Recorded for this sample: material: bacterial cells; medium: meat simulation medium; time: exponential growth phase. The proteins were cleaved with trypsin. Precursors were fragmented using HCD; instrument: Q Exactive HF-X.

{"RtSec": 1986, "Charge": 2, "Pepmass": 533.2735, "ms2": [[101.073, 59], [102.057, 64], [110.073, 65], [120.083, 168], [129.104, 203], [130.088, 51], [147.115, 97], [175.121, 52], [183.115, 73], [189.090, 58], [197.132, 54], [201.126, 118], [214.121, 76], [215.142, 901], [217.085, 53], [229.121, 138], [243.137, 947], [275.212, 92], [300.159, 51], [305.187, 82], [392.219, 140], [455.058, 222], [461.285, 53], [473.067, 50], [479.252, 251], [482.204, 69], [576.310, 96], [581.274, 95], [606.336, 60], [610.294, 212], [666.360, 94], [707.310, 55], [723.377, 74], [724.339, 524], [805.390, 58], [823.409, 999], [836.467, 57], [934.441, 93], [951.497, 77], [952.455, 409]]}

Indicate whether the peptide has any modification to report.
No, none.

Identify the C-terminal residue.
That is lysine (K).

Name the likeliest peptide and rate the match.
  IEVNMSSGTK, firm

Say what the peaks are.
147.12 -> y1, 305.19 -> y3, 392.22 -> y4, 479.25 -> y5, 610.29 -> y6, 724.34 -> y7, 823.41 -> y8, 952.46 -> y9, 243.14 -> b2, 129.10 -> y1-18, 130.09 -> y1-17, 707.31 -> y7-17, 934.44 -> y9-18, 215.14 -> a2, 201.13 -> internal EV-28, 214.12 -> internal VN, 229.12 -> internal EV, 102.06 -> imm. E